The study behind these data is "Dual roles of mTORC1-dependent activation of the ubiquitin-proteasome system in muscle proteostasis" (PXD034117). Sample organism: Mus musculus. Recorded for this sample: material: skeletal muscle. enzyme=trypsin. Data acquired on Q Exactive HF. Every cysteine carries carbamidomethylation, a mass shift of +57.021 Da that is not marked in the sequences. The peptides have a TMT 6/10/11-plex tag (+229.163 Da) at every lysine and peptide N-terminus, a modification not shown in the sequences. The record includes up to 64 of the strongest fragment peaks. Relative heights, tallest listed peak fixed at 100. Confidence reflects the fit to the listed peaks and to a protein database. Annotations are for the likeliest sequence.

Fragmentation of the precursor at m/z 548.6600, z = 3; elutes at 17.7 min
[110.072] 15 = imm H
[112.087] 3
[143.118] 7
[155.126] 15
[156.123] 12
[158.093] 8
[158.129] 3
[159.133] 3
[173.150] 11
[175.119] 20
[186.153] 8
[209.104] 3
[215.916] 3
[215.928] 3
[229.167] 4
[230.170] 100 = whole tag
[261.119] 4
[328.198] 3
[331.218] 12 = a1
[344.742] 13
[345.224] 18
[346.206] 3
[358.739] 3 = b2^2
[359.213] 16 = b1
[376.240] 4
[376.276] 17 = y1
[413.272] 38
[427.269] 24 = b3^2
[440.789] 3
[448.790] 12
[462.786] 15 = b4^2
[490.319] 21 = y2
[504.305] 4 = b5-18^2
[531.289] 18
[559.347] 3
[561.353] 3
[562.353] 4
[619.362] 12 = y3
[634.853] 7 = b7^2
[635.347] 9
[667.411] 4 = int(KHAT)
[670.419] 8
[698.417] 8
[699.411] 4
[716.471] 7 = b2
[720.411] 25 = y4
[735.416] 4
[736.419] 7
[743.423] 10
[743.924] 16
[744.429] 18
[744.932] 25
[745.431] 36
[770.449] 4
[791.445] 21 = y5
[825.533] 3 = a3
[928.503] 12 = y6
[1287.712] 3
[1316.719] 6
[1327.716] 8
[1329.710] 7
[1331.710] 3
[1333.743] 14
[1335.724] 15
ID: EKHATENK
Match confidence: 0.90
Elemental formula: C63[13C]12H125N16[15N]3O21 | Bonds covered: 7 of 7 | Observed mass: 1642.958 Da